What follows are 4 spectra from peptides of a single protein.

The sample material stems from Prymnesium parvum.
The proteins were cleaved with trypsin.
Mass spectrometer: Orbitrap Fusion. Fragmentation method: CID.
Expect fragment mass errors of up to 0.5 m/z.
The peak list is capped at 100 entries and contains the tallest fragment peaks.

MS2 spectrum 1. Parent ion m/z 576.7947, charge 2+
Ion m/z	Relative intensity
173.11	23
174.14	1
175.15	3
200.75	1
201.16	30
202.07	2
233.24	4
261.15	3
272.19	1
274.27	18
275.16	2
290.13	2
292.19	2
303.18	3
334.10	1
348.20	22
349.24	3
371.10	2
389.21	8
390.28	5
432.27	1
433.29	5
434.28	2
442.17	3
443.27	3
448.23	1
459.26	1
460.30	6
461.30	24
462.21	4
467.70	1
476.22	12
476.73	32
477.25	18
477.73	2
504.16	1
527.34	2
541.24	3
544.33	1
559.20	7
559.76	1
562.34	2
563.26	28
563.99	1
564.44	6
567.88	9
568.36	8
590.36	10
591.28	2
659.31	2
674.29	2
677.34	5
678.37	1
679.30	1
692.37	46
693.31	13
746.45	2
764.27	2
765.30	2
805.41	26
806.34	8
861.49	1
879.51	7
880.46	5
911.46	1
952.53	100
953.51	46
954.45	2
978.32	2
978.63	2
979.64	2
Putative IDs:
1) TVFIESSDVR, probability 0.99
Annotated peaks: 175.15 y_1+, 274.27 y_2+, 389.21 y_3+, 476.22 y_4+, 563.26 y_5+, 692.37 y_6+, 805.41 y_7+, 952.53 y_8+, 476.73 y_8++, 201.16 b_2+, 348.20 b_3+, 461.30 b_4+, 590.36 b_5+, 677.34 b_6+, 764.27 b_7+, 879.51 b_8+, 978.63 b_9+, 443.27 b_4-H2O+, 173.11 a_2+, 433.29 a_4+, 562.34 a_5+, 567.88 p-H2O++, 462.21 b_4+ isotope, 591.28 b_5+ isotope, 678.37 b_6+ isotope, 693.31 y_6+ isotope, 765.30 b_7+ isotope, 806.34 y_7+ isotope, 880.46 b_8+ isotope, 953.51 y_8+ isotope, 979.64 b_9+ isotope

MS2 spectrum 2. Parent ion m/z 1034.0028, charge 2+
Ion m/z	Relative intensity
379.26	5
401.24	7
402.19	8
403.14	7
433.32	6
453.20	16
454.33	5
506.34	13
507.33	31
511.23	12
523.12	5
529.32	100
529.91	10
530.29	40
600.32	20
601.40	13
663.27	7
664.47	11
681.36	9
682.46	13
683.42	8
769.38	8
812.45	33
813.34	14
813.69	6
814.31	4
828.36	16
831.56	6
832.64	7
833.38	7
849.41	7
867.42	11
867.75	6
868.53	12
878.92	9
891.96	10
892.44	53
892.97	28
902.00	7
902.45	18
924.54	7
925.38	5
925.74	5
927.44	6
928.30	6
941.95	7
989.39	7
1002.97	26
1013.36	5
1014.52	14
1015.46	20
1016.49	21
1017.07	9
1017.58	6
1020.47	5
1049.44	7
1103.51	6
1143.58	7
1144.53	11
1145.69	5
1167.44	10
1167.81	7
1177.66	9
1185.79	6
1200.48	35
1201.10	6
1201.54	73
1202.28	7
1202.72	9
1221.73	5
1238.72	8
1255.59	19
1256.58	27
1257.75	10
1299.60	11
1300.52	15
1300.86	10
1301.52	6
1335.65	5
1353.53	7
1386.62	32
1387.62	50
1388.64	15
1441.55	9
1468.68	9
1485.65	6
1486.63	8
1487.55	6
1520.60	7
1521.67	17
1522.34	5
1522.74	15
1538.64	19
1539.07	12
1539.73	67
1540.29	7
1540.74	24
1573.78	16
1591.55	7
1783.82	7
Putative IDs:
1) ANVPLSVSVGESDPDAPPMGK, probability 0.99
Annotated peaks: 529.32 y_5+, 600.32 y_6+, 812.45 y_8+, 927.44 y_9+, 1014.52 y_10+, 1143.58 y_11+, 1200.48 y_12+, 1299.60 y_13+, 1386.62 y_14+, 1485.65 y_15+, 891.96 y_18++, 681.36 b_7+, 867.42 b_9+, 924.54 b_10+, 1255.59 b_13+, 1538.64 b_16+, 511.23 y_5-H2O+, 1468.68 y_15-NH3+, 664.47 b_7-NH3+, 849.41 b_9-H2O+, 1238.72 b_13-NH3+, 1335.65 b_14-NH3+, 1521.67 b_16-NH3+, 813.34 y_8+ isotope, 925.38 b_10+ isotope

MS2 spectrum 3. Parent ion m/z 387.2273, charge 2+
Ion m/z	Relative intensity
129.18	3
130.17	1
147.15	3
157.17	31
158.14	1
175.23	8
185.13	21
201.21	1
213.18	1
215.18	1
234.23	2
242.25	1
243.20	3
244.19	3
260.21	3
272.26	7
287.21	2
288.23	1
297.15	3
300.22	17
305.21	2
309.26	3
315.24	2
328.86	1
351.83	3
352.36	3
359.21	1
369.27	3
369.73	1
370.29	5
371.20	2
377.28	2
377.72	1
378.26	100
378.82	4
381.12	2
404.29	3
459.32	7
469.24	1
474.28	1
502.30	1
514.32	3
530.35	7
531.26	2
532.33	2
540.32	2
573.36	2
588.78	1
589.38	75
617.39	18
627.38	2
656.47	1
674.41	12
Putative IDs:
1) AIGQVASK, probability 0.99
Annotated peaks: 147.15 y_1+, 234.23 y_2+, 404.29 y_4+, 589.38 y_6+, 351.83 y_7++, 185.13 b_2+, 370.29 b_4+, 129.18 y_1-H2O+, 514.32 y_5-H2O+, 157.17 a_2+, 378.26 p-H2O++, 371.20 b_4+ isotope

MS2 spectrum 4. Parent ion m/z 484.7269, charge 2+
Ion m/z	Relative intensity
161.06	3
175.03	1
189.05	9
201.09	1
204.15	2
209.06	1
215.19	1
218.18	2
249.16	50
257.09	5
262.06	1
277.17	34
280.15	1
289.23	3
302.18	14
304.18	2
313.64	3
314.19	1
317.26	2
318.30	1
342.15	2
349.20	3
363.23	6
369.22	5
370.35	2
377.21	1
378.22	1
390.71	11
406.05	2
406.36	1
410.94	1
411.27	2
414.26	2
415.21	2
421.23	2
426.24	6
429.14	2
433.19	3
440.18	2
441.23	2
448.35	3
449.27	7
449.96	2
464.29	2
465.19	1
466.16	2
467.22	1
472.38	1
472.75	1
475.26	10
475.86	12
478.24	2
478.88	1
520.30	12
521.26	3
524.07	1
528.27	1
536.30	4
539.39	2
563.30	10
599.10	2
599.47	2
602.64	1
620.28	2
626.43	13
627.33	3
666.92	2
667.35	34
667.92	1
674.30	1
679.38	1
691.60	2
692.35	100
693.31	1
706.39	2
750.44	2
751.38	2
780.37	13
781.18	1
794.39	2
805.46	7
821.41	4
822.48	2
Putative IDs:
1) GMIFSEER, probability 0.99
Annotated peaks: 304.18 y_2+, 433.19 y_3+, 520.30 y_4+, 667.35 y_5+, 780.37 y_6+, 390.71 y_6++, 189.05 b_2+, 302.18 b_3+, 449.27 b_4+, 536.30 b_5+, 161.06 a_2+, 475.86 p-H2O++, 521.26 y_4+ isotope, 781.18 y_6+ isotope

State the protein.
Mg-protoporphyrin IX chelatase (AB1Y20_000090, A0AB34K4W5).

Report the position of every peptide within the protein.
GMIFSEER (495-502), TVFIESSDVR (550-559), ANVPLSVSVGESDPDAPPMGK (678-698), AIGQVASK (756-763).

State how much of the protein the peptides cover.
47 of 770 residues, which is 6%.